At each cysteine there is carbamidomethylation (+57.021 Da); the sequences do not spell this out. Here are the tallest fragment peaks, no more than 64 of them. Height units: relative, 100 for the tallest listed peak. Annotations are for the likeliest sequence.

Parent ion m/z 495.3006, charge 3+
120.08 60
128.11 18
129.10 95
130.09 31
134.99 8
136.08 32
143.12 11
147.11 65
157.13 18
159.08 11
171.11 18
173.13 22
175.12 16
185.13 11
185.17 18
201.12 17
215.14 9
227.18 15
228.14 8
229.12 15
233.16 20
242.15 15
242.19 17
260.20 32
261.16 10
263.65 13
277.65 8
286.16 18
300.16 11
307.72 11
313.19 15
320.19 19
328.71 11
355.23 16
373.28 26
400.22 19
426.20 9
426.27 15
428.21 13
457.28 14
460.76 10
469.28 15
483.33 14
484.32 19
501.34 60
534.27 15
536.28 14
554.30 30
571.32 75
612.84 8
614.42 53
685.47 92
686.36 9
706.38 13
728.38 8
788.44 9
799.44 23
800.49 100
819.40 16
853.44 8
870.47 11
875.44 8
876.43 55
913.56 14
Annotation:
ion	m/z
y1-H2O+	129.10
y1-NH3+	130.09
y1+	147.11
internal-AI-CO	157.13
internal-SA	159.08
internal-AI	185.13
internal-LD-CO	201.12
internal-II	227.18
internal-LD	229.12
internal-IQ	242.15
b2+	242.19
y2+	260.20
b6-NH3++	277.65
b6++	286.16
internal-LDA	300.16
y5++	307.72
internal-AIQ	313.19
internal-IQI	355.23
y3+	373.28
b8++	400.22
internal-AIQI	426.27
internal-DAIQ	428.21
b5+	457.28
y4-H2O+	483.33
y4-NH3+	484.32
y4+	501.34
b6-NH3+	554.30
b6+	571.32
y5+	614.42
y6+	685.47
b8+	799.44
y7+	800.49
b9-NH3+	853.44
b9+	870.47
y8+	913.56
Peptide matches:
* LKGSANLDAIQIIK (prob. 0.99)
Elemental formula: C66H118N18O20; Theoretical neutral mass: 1482.8770 Da; Error: +2.0 ppm; Intensity explained: 68%; Bonds covered: 10 of 13; Source protein: T-complex protein 1 subunit beta (WBGene00112286, A0A2A6B8V0); Precursor neutral mass: 1482.880 Da; Order not fixed by the main ion series: L1-K2, G3-A5
Probably mixed in: LGGDLDMLR, charge 2, m/z 495.26; its peaks: b2+ 171.11, y1+ 175.12, b3+ 228.14, y4+ 534.27, y7+ 819.40, y8+ 876.43

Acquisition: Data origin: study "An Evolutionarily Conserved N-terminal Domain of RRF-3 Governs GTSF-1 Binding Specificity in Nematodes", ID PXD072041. Species in the dataset: Caenorhabditis briggsae and Pristionchus pacificus. The digestion used trypsin. Acquisition: HCD on Q Exactive Plus.